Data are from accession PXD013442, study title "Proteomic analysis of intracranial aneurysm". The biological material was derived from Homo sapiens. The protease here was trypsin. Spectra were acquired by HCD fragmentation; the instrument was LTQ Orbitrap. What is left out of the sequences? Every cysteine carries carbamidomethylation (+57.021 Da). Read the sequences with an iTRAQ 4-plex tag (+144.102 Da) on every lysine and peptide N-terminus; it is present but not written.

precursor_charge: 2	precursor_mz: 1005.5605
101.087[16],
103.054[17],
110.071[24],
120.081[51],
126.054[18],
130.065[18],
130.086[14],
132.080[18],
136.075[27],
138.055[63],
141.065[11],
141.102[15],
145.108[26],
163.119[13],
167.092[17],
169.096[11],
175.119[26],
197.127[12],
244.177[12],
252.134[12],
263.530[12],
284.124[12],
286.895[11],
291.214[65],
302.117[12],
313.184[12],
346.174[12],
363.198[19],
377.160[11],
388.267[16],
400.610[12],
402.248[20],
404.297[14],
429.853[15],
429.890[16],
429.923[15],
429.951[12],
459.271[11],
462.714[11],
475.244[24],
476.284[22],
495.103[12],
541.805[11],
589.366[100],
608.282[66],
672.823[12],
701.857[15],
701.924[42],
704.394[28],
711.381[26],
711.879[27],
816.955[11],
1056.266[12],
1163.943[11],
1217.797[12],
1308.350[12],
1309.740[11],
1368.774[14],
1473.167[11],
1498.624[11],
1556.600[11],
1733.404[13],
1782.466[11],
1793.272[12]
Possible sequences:
1. GFGSDKEAILDIITSR [high, 90%]
Mods: only the fixed ones; Chemical formula: C83[13C]6H148N22[15N]2O28; Calculated mass: 2009.1037 Da; Mass error: +1.4 ppm; Bonds covered: 6 of 15; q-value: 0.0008; Residues whose order the peaks leave open: G1-D5, K6-L10, T14-S15
Assigned peaks:
  120.081 imm F
  145.108 intact tag
  175.119 y1+
  346.174 y3-NH3+
  363.198 y3+
  475.244 b4-H2O+
  476.284 y4+
  589.366 y5+
  608.282 b5+
  701.924 y11++
  704.394 y6+
  711.381 b11++
  711.879 b11++ 13C